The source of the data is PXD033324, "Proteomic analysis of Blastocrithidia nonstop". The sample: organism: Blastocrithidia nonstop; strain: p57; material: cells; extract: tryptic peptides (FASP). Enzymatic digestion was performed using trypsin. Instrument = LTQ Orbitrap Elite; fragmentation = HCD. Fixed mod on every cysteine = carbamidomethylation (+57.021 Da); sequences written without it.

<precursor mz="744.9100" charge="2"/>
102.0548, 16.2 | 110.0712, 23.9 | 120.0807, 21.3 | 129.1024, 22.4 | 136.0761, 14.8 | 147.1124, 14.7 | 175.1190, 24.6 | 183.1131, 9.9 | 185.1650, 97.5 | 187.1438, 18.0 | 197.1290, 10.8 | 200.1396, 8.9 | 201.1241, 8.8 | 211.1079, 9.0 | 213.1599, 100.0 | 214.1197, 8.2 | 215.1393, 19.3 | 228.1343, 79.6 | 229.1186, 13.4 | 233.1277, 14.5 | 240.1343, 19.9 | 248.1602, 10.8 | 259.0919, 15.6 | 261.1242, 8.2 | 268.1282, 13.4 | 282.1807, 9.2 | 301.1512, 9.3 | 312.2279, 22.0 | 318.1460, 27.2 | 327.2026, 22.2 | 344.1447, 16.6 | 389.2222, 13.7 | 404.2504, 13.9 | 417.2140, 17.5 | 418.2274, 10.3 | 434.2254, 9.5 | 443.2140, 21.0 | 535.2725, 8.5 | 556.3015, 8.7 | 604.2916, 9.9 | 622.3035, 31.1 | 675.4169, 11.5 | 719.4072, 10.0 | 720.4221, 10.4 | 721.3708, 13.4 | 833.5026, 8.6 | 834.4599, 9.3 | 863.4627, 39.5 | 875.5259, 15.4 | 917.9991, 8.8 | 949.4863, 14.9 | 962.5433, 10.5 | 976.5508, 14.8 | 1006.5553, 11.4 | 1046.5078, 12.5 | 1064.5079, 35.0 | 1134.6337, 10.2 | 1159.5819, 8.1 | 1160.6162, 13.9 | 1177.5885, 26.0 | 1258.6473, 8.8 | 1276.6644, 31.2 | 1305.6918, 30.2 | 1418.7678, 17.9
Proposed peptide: VIVIDDLVSTGETK
Certainty: tentative, 40%
Alternatives: VVIIDDLVSTGETK, doubtful, 30%; another sequence or form, doubtful, 30%
The peaks leave doubt about the order of one residue pair.
Observed mass: 1487.805 Da
Assignments, taking the likeliest candidate: Imm-E 102.0548, y1-H2O 129.1024, y1 147.1124, a2 185.1650, b2 213.1599, y2 248.1602, b3 312.2279, int(IDD) 344.1447, y4 434.2254, int(VIDD) 443.2140, y5 535.2725, y6-H2O 604.2916, y6 622.3035, y7 721.3708, y8 834.4599, y9 949.4863, y10-H2O 1046.5078, y10 1064.5079, y11-H2O 1159.5819, y11 1177.5885, y12-H2O 1258.6473, y12 1276.6644